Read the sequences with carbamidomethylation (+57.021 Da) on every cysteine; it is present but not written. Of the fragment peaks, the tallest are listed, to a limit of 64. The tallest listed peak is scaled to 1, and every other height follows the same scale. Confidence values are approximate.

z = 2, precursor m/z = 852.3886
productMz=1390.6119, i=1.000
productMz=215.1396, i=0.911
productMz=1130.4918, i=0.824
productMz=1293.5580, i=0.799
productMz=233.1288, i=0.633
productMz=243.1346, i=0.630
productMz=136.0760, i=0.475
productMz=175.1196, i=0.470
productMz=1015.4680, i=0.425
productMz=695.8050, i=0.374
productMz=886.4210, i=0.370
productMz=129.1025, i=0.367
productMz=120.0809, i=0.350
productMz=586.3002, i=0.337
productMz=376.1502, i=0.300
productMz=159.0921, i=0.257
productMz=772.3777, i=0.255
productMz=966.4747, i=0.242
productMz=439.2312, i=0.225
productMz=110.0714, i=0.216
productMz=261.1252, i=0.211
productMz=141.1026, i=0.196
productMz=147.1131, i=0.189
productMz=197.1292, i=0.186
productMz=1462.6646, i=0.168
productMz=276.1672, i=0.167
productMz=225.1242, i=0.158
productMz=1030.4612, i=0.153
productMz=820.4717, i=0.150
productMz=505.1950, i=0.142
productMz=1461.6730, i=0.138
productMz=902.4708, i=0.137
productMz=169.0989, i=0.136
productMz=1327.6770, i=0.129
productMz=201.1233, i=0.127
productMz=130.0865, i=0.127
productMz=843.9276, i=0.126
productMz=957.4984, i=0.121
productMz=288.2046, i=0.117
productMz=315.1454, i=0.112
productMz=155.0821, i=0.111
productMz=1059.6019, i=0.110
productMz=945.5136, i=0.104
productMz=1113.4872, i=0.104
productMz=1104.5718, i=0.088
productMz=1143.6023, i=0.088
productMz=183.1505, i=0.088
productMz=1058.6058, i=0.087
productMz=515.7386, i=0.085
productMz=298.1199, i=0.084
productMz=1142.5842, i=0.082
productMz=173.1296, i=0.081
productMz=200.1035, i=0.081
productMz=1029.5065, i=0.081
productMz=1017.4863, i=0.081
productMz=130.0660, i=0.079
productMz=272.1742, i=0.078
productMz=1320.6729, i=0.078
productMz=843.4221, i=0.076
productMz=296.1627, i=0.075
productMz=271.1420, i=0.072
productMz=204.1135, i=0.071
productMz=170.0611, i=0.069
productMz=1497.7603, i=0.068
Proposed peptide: ELAPYDENWFYTR, 0.99
Formula: C80H106N18O24
Theoretical neutral mass: 1702.7627 Da
Error: -0.1 ppm
Bond coverage: 11 of 12
From protein: Small ribosomal subunit protein eS19 (RPS19, P39019)
Residues: 44-56
Precursor neutral mass: 1702.763 Da
Order taken from the database: E1-L2
Identified fragments: 1390.6119 (y10), 215.1396 (a2), 1130.4918 (y8), 1293.5580 (y9), 233.1288 (internal PY-CO), 243.1346 (b2), 136.0760 (immonium Y), 175.1196 (y1), 1015.4680 (y7), 695.8050 (y10^2+), 886.4210 (y6), 120.0809 (immonium F), 586.3002 (y4), 376.1502 (internal PYD), 159.0921 (immonium W), 772.3777 (y5), 439.2312 (y3), 261.1252 (internal PY), 141.1026 (internal AP-CO), 276.1672 (y2), 225.1242 (b2-H2O), 505.1950 (internal PYDE), 169.0989 (internal AP), 296.1627 (b3-H2O)

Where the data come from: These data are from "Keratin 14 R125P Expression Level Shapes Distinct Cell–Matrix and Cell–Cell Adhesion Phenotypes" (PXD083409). Biological source: Homo sapiens. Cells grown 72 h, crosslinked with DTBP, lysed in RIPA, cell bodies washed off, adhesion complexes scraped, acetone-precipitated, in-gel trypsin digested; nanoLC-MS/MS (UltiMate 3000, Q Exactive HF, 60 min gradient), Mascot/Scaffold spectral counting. The sample: material: integrin adhesion complexes from keratinocytes; time: 72 h culture; extract: DTBP-crosslinked integrin adhesion complex isolation, in-gel trypsin digestion. Enzymatic digestion was performed using trypsin. The experiment used Q Exactive HF as its mass spectrometer.